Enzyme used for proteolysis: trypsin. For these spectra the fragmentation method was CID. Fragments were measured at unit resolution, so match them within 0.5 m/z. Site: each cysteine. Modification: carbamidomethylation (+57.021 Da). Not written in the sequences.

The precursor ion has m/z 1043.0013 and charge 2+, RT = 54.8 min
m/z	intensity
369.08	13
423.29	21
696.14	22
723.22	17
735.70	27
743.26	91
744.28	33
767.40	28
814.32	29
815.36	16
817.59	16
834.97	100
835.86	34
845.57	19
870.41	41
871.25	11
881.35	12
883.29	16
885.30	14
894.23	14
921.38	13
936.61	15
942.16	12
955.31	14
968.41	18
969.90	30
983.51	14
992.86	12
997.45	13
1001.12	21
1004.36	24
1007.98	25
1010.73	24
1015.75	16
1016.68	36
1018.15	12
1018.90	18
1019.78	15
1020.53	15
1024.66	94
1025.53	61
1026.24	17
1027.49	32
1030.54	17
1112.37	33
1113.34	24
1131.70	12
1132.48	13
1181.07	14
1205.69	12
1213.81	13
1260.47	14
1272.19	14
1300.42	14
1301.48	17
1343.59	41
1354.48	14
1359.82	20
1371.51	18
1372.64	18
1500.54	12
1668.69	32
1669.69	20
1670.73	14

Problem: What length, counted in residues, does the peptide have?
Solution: The peptide has 20 residues.

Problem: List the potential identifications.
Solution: LMTAPAEASTGSSSANWLYK (confidence 0.99)

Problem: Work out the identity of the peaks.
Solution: 423.29 (y3) | 723.22 (y5) | 881.35 (y7) | 968.41 (y8) | 1112.37 (y10) | 1300.42 (y12) | 1371.51 (y13) | 1500.54 (y14) | 1668.69 (y16) | 834.97 (y16++) | 870.41 (y17++) | 1030.54 (b11) | 1354.48 (y13-NH3) | 696.14 (b7-H2O) | 767.40 (b8-H2O) | 955.31 (b10-H2O) | 1113.34 (y10 iso1) | 1372.64 (y13 iso1) | 1669.69 (y16 iso1)

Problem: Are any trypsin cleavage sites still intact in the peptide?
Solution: No missed sites.

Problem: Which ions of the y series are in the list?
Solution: y3, y5, y7, y8, y10, y12, y13, y14, y16 and y17.